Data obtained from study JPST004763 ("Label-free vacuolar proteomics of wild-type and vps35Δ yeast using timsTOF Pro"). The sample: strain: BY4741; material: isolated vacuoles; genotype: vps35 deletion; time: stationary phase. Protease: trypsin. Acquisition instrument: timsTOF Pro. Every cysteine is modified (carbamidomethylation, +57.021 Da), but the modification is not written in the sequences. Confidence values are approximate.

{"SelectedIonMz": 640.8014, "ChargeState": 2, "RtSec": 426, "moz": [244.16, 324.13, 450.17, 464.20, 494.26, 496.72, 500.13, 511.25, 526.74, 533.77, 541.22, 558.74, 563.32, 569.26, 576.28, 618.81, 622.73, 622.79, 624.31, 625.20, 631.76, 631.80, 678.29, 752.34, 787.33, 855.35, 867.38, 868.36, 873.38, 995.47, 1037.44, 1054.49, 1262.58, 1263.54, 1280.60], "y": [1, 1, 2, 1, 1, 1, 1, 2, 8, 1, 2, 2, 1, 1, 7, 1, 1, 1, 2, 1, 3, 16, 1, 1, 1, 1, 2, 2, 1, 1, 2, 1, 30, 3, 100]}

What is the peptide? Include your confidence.
* EVGKDEESYPK, confident, 99%

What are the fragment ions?
244.16 (y2+), 494.26 (y4+), 511.25 (b5-H2O+), 526.74 (y9++), 558.74 (b10-H2O++), 576.28 (y10++), 631.80 (prec-H2O++), 752.34 (y6+), 787.33 (b7+), 867.38 (y7+), 995.47 (y8+), 1037.44 (b9+), 1280.60 (prec+)

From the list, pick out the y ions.
y2, y4, y6, y7, y8, y9 and y10.

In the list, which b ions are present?
b7 and b9.